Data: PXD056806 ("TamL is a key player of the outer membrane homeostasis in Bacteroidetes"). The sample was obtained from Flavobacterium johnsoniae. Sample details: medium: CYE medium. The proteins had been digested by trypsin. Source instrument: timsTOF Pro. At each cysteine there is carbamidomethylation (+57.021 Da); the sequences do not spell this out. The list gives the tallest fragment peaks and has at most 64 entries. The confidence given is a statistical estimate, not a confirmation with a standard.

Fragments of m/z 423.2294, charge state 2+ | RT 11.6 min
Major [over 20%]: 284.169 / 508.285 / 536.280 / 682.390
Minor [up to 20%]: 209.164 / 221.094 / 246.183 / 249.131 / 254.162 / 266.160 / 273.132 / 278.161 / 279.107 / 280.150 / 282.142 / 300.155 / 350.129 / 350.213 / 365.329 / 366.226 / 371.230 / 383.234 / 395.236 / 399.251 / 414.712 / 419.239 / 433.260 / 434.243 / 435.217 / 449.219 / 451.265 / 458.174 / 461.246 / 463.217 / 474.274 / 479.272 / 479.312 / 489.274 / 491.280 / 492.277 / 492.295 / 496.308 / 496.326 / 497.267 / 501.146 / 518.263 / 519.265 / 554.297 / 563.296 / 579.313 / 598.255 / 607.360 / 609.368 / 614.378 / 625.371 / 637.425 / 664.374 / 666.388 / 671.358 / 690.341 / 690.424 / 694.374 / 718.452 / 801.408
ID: YGELVHK
Certainty: good, 95%
Modifications: none | Elemental formula: C39H60N10O11 | Bond coverage: 5 of 6 | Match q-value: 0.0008 | Neutral mass: 844.444 Da | Order not shown by the fragments: H6-K7
Annotated peaks:
221.09	b2
266.16	y2-H2O
284.17	y2
300.16	int. GEL
350.13	b3
383.23	y3
414.71	prec-NH3²⁺
463.22	b4
496.33	y4
607.36	y5-H2O
625.37	y5
664.37	y6-H2O
682.39	y6